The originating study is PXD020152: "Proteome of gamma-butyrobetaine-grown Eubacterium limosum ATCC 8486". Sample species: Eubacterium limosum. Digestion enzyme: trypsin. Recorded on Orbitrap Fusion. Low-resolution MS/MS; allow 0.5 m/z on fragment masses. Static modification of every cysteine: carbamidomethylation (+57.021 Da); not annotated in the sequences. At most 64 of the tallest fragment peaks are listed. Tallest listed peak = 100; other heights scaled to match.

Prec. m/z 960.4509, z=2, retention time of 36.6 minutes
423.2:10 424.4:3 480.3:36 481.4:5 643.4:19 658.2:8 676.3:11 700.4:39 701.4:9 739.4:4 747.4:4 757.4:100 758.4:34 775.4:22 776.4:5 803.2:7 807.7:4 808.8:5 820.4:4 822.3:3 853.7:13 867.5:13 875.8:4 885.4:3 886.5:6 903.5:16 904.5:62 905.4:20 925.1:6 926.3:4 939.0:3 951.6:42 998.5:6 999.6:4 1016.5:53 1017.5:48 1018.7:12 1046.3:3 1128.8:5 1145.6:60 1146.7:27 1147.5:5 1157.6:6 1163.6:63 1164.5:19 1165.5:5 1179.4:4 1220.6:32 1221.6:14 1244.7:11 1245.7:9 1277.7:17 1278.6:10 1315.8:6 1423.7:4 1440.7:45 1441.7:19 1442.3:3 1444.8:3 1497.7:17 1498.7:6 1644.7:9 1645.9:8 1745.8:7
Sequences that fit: {"DVTCEAVQLFGGYGFTR": "99%"}
Chemical formula: C85H126N22O27S
Theoretical neutral mass: 1918.8883 Da
Cleavages seen: 15 of 16
Fragment assignments:
423.2 y3
424.4 y3 M+1
480.3 y4
481.4 y4 M+1
643.4 y5
658.2 b6-H2O
676.3 b6
700.4 y6
701.4 y6 M+1
739.4 y7-H2O
747.4 a7
757.4 y7
758.4 y7 M+1
775.4 b7
776.4 b7 M+1
803.2 y14++
853.7 y15++
885.4 b8-H2O
903.5 b8
904.5 y8
905.4 y8 M+1
951.6 prec-H2O++
998.5 b9-H2O
1016.5 b9
1017.5 y9
1018.7 y9 M+1
1145.6 y10
1146.7 y10 M+1
1163.6 b10
1164.5 b10 M+1
1220.6 b11
1221.6 b11 M+1
1244.7 y11
1245.7 y11 M+1
1277.7 b12
1278.6 b12 M+1
1315.8 y12
1423.7 b13-NH3
1440.7 b13
1441.7 b13 M+1
1444.8 y13
1497.7 b14
1498.7 b14 M+1
1644.7 b15
1645.9 b15 M+1
1745.8 b16